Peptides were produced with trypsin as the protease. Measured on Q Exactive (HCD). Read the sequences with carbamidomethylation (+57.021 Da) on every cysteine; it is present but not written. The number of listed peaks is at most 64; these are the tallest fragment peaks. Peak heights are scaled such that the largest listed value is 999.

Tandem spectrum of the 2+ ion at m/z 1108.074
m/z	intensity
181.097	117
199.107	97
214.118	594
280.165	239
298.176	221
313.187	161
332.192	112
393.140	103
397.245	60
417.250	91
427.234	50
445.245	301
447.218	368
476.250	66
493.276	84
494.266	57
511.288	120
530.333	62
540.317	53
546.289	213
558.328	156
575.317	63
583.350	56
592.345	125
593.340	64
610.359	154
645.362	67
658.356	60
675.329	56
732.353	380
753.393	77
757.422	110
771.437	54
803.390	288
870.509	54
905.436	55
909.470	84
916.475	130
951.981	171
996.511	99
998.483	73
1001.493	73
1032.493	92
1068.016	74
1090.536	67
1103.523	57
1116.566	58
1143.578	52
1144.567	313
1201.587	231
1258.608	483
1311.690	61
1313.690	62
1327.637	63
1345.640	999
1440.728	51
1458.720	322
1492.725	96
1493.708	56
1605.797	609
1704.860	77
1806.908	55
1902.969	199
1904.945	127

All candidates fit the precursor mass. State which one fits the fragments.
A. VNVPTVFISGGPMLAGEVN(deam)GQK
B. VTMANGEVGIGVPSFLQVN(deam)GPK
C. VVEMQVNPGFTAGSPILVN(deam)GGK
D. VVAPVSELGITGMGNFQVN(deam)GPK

VNVPTVFISGGPMLAGEVN(deam)GQK, candidate A.

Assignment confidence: 98%
Peaks accounted for:
mz,ion
1345.64,y14
1605.80,y16
214.12,b2
1258.61,y13
732.35,y7
447.22,y4
1458.72,y15
1144.57,y11
445.25,int. PTVF
803.39,y8
280.17,int. VPT-H2O
1201.59,y12
298.18,int. VPT
546.29,y5
1902.97,y19
951.98,y19^2+
313.19,b3
558.33,int. PTVFI
610.36,b6
916.48,y9
592.35,b6-H2O
511.29,b5
181.10,int. PT-H2O
332.19,y3
757.42,b7
199.11,int. PT
493.28,b5-H2O
1704.86,y17
645.36,int. PTVFIS
1327.64,y14-H2O
397.25,int. VPTV
494.27,b5-NH3
675.33,y6
870.51,b8